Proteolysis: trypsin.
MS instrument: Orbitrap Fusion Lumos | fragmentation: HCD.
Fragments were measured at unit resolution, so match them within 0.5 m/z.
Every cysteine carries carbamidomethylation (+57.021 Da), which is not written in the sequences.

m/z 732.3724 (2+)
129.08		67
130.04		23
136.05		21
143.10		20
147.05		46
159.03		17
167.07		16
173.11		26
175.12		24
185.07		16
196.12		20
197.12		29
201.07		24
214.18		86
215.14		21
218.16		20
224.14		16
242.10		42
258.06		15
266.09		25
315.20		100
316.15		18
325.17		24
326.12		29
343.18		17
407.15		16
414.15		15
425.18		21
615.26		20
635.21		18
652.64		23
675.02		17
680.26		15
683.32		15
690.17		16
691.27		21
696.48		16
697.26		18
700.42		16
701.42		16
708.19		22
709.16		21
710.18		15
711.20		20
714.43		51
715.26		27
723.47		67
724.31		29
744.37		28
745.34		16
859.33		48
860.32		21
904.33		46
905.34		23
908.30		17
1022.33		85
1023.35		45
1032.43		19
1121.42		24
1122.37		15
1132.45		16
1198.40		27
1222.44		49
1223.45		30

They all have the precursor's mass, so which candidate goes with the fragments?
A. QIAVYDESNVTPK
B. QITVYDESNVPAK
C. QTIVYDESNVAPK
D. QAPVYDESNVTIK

B fits best. Matching the b and y ions to the spectrum gives 4 for A, 12 for B, 9 for C and 2 for D.

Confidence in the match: 0.99
Identified fragments:
- y1-H2O, 129.08
- immonium Y, 136.05
- y1, 147.05
- y2-NH3, 201.07
- a2, 214.18
- y2, 218.16
- b2-H2O, 224.14
- b2, 242.10
- y3 or a3, 315.20
- b3-H2O, 325.17
- b3-NH3, 326.12
- b3, 343.18
- y4, 414.15
- b4-NH3, 425.18
- y6, 615.26
- prec-H2O++, 723.47
- y7, 744.37
- y7 isotope, 745.34
- y8, 859.33
- y8 isotope, 860.32
- y9, 1022.33
- y9 isotope, 1023.35
- b9-H2O, 1032.43
- y10, 1121.42
- y10 isotope, 1122.37
- b10-NH3, 1132.45
- y11, 1222.44
- y11 isotope, 1223.45